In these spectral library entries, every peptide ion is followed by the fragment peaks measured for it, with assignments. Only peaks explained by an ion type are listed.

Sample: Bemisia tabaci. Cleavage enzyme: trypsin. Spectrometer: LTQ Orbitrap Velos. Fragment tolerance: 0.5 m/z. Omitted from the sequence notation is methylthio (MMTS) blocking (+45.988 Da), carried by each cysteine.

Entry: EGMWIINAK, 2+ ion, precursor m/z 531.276
187.04 18 b(2)
200.12 42 y(2)-H2O
218.17 190 y(2)
332.46 320 y(3)
445.39 999 y(4)
486.17 564 b(4)-H2O
504.18 55 b(4)
522.01 290 p-H2O++
558.28 631 y(5)
599.20 598 b(5)-H2O
617.25 66 b(5)
712.25 225 b(6)-H2O
730.34 56 b(6)
744.37 268 y(6)
897.44 22 b(8)-H2O
Estimated confidence: 99%